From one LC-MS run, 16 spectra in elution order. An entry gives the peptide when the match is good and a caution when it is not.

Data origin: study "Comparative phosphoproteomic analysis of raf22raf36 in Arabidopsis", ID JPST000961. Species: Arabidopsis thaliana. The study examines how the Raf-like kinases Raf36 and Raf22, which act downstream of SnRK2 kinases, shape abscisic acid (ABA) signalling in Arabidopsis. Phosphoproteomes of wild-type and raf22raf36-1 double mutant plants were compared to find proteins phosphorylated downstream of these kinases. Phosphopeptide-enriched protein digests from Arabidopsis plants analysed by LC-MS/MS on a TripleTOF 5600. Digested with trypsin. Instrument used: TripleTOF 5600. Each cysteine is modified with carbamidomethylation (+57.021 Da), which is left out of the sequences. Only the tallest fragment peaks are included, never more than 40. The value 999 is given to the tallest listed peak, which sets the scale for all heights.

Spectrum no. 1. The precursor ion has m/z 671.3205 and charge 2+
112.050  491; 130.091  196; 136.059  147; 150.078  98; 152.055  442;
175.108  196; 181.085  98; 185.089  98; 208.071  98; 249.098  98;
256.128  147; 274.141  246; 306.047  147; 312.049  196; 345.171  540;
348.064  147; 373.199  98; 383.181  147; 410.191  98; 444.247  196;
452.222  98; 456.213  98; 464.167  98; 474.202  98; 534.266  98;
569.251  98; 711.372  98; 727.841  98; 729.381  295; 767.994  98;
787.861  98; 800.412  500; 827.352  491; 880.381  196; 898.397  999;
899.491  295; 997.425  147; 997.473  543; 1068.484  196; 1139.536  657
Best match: TTAAVASTLDS[+79.9663]PK
Chance of being right: 85%
Alternative assignments: nothing close
Monoisotopic mass: 1340.6225 Da; Share of listed intensity explained: 61%; Observed mass: 1340.626 Da
Annotated peaks: y8 (898.397), y11 (1139.536), y9 (997.473), b4 (345.171), y8-H3PO4 (800.412), y7 (827.352), y7-H3PO4 (729.381), y9-H3PO4 (899.491), b3 (274.141), a2 (175.108), b5 (444.247), y8-H2O (880.381), y10 (1068.484), b3-H2O (256.128), b2-H2O (185.089)

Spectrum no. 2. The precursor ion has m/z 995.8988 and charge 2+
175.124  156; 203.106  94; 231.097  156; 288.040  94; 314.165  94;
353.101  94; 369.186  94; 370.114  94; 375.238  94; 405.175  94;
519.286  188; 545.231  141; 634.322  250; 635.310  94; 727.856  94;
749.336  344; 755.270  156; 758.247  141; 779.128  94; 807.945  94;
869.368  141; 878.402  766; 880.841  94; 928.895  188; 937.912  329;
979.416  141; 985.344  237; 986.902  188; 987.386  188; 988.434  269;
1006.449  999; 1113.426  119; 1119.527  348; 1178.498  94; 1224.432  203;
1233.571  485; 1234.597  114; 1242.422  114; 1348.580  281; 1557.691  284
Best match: TESS[+79.9663]SADNIQEDDGSSLR
Chance of being right: 40%
Alternative assignments: TESSS[+79.9663]ADNIQEDDGSSLR - 30%; TES[+79.9663]SSADNIQEDDGSSLR - 25%
Observed mass: 1989.783 Da
Annotated peaks (best match): y9 (1006.449), y8 (878.402), y11 (1233.571), y10 (1119.527), y7 (749.336), y12 (1348.580), y9-H2O (988.434), y6 (634.322), b9 (985.344), b11-H2O (1224.432), y5 (519.286), precursor-H2O++ (986.902), precursor-NH3++ (987.386), b2 (231.097), b10 (1113.426), a2 (203.106), y3 (375.238), y16++ (880.841)

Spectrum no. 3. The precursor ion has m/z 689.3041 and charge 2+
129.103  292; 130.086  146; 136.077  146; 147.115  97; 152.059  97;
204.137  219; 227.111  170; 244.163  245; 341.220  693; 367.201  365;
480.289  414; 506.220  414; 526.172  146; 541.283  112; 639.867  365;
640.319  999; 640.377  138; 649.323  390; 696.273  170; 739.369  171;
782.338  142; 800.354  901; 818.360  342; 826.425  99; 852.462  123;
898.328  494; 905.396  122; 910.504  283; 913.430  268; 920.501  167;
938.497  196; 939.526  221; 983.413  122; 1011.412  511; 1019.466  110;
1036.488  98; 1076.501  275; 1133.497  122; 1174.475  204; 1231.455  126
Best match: SRS[+79.9663]DLGSDLYGK
Chance of being right: 75%
Alternative assignments: S[+79.9663]RSDLGSDLYGK - 25%
Observed mass: 1376.594 Da
Annotated peaks (best match): precursor-H3PO4++ (640.319), b8-H3PO4 (800.354), b9 (1011.412), b8 (898.328), y4 (480.289), b9++ (506.220), y3 (367.201), y1-H2O (129.103), b10-H3PO4 (1076.501), b9-H3PO4 (913.430), y2 (204.137), b10 (1174.475), y7 (739.369), b2-NH3 (227.111), b6 (696.273), y1-NH3 (130.086), immonium Y (136.077), b4 (526.172), y8 (852.462), b5-H3PO4 (541.283), y10-H3PO4 (1036.488), y1 (147.115)

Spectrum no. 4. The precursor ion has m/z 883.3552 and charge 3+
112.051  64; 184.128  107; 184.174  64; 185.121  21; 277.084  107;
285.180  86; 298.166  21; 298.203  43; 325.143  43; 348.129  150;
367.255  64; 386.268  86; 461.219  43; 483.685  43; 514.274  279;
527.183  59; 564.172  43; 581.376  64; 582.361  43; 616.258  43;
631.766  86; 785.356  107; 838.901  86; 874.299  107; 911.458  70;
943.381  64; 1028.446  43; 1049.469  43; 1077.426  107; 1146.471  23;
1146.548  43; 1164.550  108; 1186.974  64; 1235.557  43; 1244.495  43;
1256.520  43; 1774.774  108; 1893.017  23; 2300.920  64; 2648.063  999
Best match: M[+15.9949]EAM[+15.9949]SYEPETNAPSS[+79.9663]PYHPAGNR
Chance of being right: 70%
Alternative assignments: M[+15.9949]EAM[+15.9949]SYEPETNAPS[+79.9663]SPYHPAGNR - 20%
Observed mass: 2647.044 Da
Annotated peaks (best match): precursor (2648.063), y5 (514.274), b3 (348.129), y16 (1774.774), y11-H3PO4 (1164.550), b2 (277.084), b7 (874.299), y11++ (631.766), y16-H3PO4++ (838.901), y8 (911.458), y17-H2O++ (943.381), y20 (2300.920), internal M[+15.9949]SYE (527.183), b5-H2O (564.172), y19-H3PO4++ (1028.446)

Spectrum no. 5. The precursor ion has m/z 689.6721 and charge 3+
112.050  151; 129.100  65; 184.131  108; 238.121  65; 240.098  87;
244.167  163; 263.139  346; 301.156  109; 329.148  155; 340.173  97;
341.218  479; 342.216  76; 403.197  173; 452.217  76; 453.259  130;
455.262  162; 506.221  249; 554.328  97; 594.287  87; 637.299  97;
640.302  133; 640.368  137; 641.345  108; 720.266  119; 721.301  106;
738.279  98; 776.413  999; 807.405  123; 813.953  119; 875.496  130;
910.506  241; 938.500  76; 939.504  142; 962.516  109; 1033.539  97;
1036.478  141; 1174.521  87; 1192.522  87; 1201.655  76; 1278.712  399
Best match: DGTS[+79.9663]PTVKPAASVSGGVETVK
Chance of being right: 80%
Alternative assignments: DGT[+79.9663]SPTVKPAASVSGGVETVK - 10%
Observed mass: 2065.994 Da
Annotated peaks (best match): y8 (776.413), b7-H3PO4 (640.302), y9 (875.496), b7-H2O (720.266), y17++ (813.953), y10 (962.516), b7 (738.279), b13-H2O++ (637.299), y11 (1033.539), b12-H2O (1174.521), b12 (1192.522), y13 (1201.655)

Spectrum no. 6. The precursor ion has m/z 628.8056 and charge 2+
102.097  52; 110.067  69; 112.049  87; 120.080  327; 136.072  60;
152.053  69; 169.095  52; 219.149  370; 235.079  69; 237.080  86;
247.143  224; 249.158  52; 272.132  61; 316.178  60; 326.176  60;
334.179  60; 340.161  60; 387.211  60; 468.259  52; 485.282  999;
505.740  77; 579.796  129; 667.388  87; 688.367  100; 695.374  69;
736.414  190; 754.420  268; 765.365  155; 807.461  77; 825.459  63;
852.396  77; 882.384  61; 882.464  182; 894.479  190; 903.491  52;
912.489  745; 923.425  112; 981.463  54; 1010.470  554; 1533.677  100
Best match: FVSASS[+79.9663]LPVNR
Chance of being right: 98%
Alternative assignments: nothing close
Monoisotopic mass: 1255.5962 Da; Share of listed intensity explained: 67%; Observed mass: 1255.597 Da
Annotated peaks: y4 (485.282), y9-H3PO4 (912.489), y9 (1010.470), a2 (219.149), immonium F (120.080), y7-H3PO4 (754.420), b2 (247.143), y6 (765.365), y8 (923.425), y6-H3PO4 (667.388), y9++ (505.740), y7 (852.396), y8-H3PO4 (825.459), y2-NH3 (272.132), b3 (334.179), y4-NH3 (468.259)

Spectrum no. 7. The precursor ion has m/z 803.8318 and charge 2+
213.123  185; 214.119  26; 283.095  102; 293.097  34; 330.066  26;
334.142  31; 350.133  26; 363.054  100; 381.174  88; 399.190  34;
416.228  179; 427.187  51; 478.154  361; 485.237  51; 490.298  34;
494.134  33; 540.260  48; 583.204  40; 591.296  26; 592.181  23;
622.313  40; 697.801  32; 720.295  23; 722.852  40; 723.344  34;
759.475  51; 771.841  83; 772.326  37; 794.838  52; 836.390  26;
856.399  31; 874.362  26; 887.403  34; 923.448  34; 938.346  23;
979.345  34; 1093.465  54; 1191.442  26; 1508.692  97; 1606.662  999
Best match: [-17.0265]-QDSILEM[+15.9949]AHS[+79.9663]PGSR
Chance of being right: 90%
Alternative assignments: nothing close
Monoisotopic mass: 1605.6494 Da; Share of listed intensity explained: 50%; Observed mass: 1605.649 Da
Annotated peaks: precursor (1606.662), y4 (416.228), precursor-CH4SO++ (771.841), b10-H3PO4 (1093.465), precursor-H2O++ (794.838), b4 (427.187), b5 (540.260), y6-H3PO4 (622.313), a4 (399.190), y8-CH4SO (874.362), b10 (1191.442), y6 (720.295), y8 (938.346)

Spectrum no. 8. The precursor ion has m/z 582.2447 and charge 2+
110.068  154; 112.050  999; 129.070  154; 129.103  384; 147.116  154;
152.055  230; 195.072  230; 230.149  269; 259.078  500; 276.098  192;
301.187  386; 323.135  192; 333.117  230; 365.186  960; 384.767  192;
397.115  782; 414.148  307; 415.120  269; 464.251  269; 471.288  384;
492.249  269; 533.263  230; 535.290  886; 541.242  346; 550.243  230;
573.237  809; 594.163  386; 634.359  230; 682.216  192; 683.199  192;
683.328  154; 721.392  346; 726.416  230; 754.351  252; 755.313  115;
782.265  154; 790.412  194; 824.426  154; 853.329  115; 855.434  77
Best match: QM[+15.9949]S[+79.9663]SVAVAM[+15.9949]K
Chance of being right: 95%
Alternative assignments: nothing close
Monoisotopic mass: 1162.4763 Da; Share of listed intensity explained: 46%; Observed mass: 1162.475 Da
Annotated peaks: y3 (365.186), y5 (535.290), precursor-H2O++ (573.237), b2-NH3 (259.078), y3-CH4SO (301.187), y1-H2O (129.103), y7 (721.392), y2-CH4SO (230.149), y4 (464.251), precursor-H3PO4++ (533.263), precursor-CH4SO++ (550.243), y6 (634.359), y8-H3PO4 (790.412), b2 (276.098)

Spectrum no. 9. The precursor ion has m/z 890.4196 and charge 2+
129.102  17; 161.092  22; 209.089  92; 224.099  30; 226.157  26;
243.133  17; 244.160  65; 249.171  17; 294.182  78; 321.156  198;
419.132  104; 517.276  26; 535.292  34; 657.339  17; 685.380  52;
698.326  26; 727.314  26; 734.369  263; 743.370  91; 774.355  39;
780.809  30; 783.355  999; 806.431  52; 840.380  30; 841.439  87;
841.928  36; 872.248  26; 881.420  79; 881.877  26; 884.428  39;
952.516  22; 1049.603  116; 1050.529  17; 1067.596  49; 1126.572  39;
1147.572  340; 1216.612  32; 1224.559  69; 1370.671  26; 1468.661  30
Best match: LTPPGS[+79.9663]PPILSASGT[+79.9663]PK
Chance of being right: 60%
Alternative assignments: LTPPGS[+79.9663]PPILSAS[+79.9663]GTPK - 20%; LTPPGS[+79.9663]PPILS[+79.9663]ASGTPK - 10%
Observed mass: 1778.825 Da
Annotated peaks (best match): y15++ (783.355), y11 (1147.572), y15-H3PO4++ (734.369), y11-H3PO4 (1049.603), internal PPGS[+79.9663] (419.132), precursor-H3PO4++ (841.439), precursor-H2O++ (881.420), b3-H2O (294.182), y15-H2O++ (774.355), b6-H3PO4 (535.292), y12-H3PO4 (1216.612), y8 (840.380), y14 (1468.661), y14-H3PO4 (1370.671), y2-H2O (226.157), y7 (727.314), y10 (1050.529), y1-H2O (129.102)

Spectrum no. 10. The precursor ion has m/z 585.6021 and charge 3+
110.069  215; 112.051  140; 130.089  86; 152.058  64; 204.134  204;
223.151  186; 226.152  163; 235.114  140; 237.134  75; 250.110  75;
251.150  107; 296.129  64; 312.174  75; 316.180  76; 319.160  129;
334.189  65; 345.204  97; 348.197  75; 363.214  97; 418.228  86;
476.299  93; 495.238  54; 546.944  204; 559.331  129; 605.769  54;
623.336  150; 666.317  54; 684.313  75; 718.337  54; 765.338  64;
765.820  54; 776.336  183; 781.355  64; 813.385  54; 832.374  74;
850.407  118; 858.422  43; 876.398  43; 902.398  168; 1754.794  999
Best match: KPHLM[+15.9949]PSS[+79.9663]PEHVDGK
Chance of being right: 85%
Alternative assignments: KPHLM[+15.9949]PS[+79.9663]SPEHVDGK - 10%
Monoisotopic mass: 1753.7859 Da; Share of listed intensity explained: 61%; Observed mass: 1753.784 Da
Annotated peaks (best match): precursor (1754.794), immonium H (110.069), y2 (204.134), b13++ (776.336), b2 (226.152), b5 (623.336), y3 (319.160), b5-CH4SO (559.331), y8-H3PO4 (850.407), b3-H2O (345.204), b3 (363.214), b4 (476.299), y1-NH3 (130.089), y4 (418.228), b5++ (312.174), y13++ (765.338), internal PHLM[+15.9949] (495.238), y6-H2O (666.317)

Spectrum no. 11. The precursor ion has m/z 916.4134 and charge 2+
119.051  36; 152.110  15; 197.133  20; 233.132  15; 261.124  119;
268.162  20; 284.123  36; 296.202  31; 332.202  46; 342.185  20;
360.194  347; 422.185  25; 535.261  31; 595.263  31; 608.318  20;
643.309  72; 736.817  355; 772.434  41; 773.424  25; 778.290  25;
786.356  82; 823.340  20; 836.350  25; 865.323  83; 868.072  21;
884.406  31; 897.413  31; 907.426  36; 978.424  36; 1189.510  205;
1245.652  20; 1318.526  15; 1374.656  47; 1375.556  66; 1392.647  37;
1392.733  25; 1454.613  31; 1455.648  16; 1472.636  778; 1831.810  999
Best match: M[+15.9949]LVPGEPNISY[+79.9663]ICSR
Chance of being right: 98%
Alternative assignments: nothing close
Monoisotopic mass: 1830.8046 Da; Share of listed intensity explained: 89%; Observed mass: 1830.812 Da
Annotated peaks: precursor (1831.810), y12 (1472.636), y12++ (736.817), b3 (360.194), y9 (1189.510), b2 (261.124), y6 (865.323), y13++ (786.356), b6 (643.309), y11 (1375.556), a3 (332.202), b12-H2O (1392.647), internal PGE (284.123), y7 (978.424), precursor-CH4SO++ (884.406), y4 (535.261), y9++ (595.263), y12-H2O (1454.613), y3 (422.185), y5 (778.290), b3-H2O (342.185), y10 (1318.526), a2 (233.132)

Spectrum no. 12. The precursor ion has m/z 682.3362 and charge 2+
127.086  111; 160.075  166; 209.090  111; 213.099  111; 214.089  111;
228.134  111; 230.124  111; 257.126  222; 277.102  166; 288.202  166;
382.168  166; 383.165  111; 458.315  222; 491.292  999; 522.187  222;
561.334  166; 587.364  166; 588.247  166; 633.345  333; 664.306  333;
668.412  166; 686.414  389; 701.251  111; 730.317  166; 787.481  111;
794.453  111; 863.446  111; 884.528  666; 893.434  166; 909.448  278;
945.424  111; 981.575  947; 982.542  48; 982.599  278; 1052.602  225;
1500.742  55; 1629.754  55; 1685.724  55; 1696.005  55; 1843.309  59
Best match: S[+79.9663]GSAPPTVEGLLR
Chance of being right: 65%
Alternative assignments: SGS[+79.9663]APPTVEGLLR - 35%
Observed mass: 1362.658 Da
Annotated peaks (best match): y9++ (491.292), y9 (981.575), y8 (884.528), y6 (686.414), precursor-H3PO4++ (633.345), y10 (1052.602), y4 (458.315), y2 (288.202), b5-H3PO4 (382.168), y6-H2O (668.412), y7 (787.481)

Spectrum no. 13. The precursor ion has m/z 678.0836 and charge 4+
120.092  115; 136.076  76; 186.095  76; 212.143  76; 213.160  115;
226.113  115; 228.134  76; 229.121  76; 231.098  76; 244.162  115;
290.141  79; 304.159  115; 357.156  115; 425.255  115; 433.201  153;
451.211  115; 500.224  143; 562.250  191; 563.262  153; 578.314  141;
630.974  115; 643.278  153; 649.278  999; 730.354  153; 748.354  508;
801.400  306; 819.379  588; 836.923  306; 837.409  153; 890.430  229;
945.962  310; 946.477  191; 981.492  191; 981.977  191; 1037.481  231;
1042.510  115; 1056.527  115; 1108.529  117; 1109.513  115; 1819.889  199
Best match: KRSAPTT[+79.9663]PINQNAAAAFAAVSEEER
Chance of being right: 40%
Alternative assignments: KRS[+79.9663]APTTPINQNAAAAFAAVSEEER - 35%; KRSAPT[+79.9663]TPINQNAAAAFAAVSEEER - 10%
Observed mass: 2708.305 Da
Annotated peaks (best match): y5 (649.278), y7 (819.379), y6 (748.354), b18++ (945.962), b15++ (801.400), b16++ (836.923), y9 (1037.481), y8 (890.430), b17 (1819.889), y4 (562.250), b19++ (981.492), y3 (433.201), b13++ (730.354), y10 (1108.529), y2 (304.159), b4-H2O (425.255), b8-H2O++ (451.211), b18+++ (630.974), internal IN (228.134)

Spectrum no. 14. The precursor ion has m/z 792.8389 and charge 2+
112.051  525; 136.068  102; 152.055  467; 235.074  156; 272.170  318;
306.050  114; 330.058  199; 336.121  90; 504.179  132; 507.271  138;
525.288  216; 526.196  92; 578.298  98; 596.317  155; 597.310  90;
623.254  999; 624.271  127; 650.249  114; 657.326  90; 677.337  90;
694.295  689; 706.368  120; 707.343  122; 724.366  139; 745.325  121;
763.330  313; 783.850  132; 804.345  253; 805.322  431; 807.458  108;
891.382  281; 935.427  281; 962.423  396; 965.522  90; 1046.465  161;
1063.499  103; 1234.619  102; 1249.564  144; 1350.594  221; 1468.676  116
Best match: SM[+15.9949]TGEQIQAPSS[+79.9663]PR
Chance of being right: 80%
Alternative assignments: SM[+15.9949]TGEQIQAPS[+79.9663]SPR - 15%
Observed mass: 1583.663 Da
Annotated peaks (best match): y5 (623.254), y6 (694.295), y7-NH3 (805.322), b9 (962.423), y2 (272.170), b7 (763.330), b8 (891.382), y8 (935.427), y7-H2O (804.345), y12 (1350.594), y5-H3PO4 (525.288), y9-NH3 (1046.465), b2 (235.074), y6-H3PO4 (596.317), y11 (1249.564), y7-H3PO4 (724.366), b5-H2O (504.179), b7-H2O (745.325), b6 (650.249), y9 (1063.499), y4 (526.196), b3 (336.121), y9-H3PO4 (965.522)

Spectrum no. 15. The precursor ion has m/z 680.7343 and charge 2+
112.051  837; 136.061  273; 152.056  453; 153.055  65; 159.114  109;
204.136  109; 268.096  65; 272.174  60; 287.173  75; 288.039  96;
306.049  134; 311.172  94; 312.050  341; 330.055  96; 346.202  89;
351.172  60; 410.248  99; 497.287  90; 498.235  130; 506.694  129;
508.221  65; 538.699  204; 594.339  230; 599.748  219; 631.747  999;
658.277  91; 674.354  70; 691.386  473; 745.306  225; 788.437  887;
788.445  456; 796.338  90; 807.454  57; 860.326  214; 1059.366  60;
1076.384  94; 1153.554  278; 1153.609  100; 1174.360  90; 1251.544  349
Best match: SVS[+79.9663]M[+15.9949]DSCFM[+15.9949]GK
Chance of being right: 98%
Alternative assignments: nothing close
Monoisotopic mass: 1359.4546 Da; Share of listed intensity explained: 29%; Observed mass: 1359.454 Da
Annotated peaks: precursor-H3PO4++ (631.747), y6 (745.306), y7 (860.326), y9-H3PO4++ (538.699), y4 (498.235), a2 (159.114), y2 (204.136), y9-H3PO4 (1076.384), y5 (658.277), y9 (1174.360), y7-CH4SO (796.338), y3-CH4SO (287.173), b9-H3PO4 (1059.366), y3 (351.172)

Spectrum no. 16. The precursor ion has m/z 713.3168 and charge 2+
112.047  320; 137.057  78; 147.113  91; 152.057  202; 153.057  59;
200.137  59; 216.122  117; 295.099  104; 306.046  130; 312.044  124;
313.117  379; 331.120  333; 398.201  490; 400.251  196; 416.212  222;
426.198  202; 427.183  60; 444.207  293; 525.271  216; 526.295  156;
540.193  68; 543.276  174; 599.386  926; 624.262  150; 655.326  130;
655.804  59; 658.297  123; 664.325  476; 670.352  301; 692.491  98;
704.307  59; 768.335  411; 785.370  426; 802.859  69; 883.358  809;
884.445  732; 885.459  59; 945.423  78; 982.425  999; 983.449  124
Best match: ESNIVDGSGS[+79.9663]PGVK
Chance of being right: 95%
Alternative assignments: nothing close
Monoisotopic mass: 1424.6185 Da; Share of listed intensity explained: 66%; Observed mass: 1424.619 Da
Annotated peaks: y10 (982.425), y9 (883.358), y10-H3PO4 (884.445), precursor-H3PO4++ (664.325), y9-H3PO4 (785.370), y8 (768.335), b3-H2O (313.117), b3 (331.120), y8-H3PO4 (670.352), b4 (444.207), a4 (416.212), b5-H2O (525.271), b4-H2O (426.198), y4 (400.251), b5 (543.276), y6-H3PO4 (526.295), b6 (658.297), y1 (147.113), b4-NH3 (427.183), precursor-H2O++ (704.307)